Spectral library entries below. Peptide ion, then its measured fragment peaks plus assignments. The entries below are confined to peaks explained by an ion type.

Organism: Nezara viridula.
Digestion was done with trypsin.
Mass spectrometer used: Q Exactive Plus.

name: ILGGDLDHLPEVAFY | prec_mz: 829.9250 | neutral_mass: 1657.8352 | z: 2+
#m/z (Th);Rel. Int.;label
120.0806;10000;Imm-F
136.0751;1273;Imm-Y
182.0811;2522;y1
191.1176;2598;int. AF-CO
199.1798;4502;a2
219.1123;2418;int. AF
227.1018;389;int. PE
227.1755;1947;b2
326.1689;394;int. PEV
329.1491;6519;y2
400.1883;392;y3
580.7991;2332;b11++
630.3336;1014;b12++
725.3495;456;y6
821.4118;1901;b8
906.4966;1089;a9
916.4769;321;b9-H2O
934.5026;5479;b9
1160.5896;2422;b11
1259.6487;2057;b12
1330.6951;5640;b13
1432.6708;1385;y13
ID confidence: 99%